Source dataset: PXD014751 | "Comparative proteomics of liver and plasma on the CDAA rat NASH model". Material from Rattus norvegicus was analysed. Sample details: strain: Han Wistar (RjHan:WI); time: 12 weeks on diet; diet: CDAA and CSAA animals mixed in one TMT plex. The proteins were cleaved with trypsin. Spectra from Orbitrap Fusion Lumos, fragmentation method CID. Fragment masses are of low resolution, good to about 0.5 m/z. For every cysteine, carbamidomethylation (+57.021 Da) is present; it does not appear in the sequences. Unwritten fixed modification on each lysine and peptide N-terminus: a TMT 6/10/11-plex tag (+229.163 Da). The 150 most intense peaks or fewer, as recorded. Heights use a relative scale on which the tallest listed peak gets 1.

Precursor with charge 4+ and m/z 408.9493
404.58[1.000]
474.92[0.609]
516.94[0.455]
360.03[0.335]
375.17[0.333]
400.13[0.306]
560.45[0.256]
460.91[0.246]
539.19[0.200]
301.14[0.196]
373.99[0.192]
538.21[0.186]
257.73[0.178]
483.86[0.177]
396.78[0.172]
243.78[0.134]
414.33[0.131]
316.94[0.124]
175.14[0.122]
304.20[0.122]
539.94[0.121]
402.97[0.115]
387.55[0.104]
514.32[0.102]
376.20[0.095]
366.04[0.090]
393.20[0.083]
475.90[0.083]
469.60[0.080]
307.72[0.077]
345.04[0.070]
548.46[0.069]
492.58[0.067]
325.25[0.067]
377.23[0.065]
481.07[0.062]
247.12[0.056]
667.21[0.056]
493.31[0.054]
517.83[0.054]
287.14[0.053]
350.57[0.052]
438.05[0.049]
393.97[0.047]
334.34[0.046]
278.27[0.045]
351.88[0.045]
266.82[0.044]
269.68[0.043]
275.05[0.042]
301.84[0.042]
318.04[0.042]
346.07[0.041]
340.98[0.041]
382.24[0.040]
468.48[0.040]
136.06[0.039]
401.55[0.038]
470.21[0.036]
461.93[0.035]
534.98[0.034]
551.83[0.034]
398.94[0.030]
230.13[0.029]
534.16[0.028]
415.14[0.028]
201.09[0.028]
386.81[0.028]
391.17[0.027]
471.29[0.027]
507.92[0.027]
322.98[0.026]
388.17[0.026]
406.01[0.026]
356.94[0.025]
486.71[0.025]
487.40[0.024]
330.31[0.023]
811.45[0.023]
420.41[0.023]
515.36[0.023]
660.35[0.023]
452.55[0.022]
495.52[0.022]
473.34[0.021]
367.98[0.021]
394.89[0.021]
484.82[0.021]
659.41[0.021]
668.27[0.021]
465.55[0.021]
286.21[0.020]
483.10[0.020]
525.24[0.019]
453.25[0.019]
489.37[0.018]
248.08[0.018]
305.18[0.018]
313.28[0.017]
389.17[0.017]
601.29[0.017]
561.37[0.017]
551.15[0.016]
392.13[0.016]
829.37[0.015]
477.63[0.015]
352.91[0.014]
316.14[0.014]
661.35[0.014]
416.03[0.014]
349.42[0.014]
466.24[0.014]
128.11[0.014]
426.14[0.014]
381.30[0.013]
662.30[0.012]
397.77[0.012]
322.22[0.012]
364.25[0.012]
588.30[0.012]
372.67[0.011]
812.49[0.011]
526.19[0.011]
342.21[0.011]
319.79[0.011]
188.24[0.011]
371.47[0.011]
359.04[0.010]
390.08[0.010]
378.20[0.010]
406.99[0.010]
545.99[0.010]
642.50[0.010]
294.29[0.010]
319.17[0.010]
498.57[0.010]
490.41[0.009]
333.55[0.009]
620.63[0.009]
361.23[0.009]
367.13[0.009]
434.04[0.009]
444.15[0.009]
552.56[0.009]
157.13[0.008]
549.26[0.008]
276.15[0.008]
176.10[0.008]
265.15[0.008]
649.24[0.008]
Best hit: FHSPMHEYAER - very strong, 99%
Chemical formula: C70[13C]4H106N19[15N]O20S | Calculated monoisotopic mass: 1631.7718 Da | Matched intensity: 48% | Backbone bonds with an ion: 8 of 10 | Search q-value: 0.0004 | Source protein: Alanine--glyoxylate aminotransferase 2, mitochondrial (Agxt2, Q64565) | Residues: 140-150 | Neutral mass: 1631.768 Da | Termini: one end was not made by the enzyme | Residues the ladder does not order: F1-H2, P4-M5
Peaks accounted for:
ion	m/z
Imm-Y	136.06
y1	175.14
b2^2+	257.73
b3^2+	301.14
y2	304.20
b7^3+	366.04
y9^3+	373.99
y3	375.17
y3 isotope	376.20
y6^2+	402.97
precursor-18^4+	404.58
b6-18^2+	474.92
b6^2+	483.86
b2	514.32
b2 isotope	515.36
y8^2+	516.94
y4	538.21
b7-18^2+	539.19
y9^2+	560.45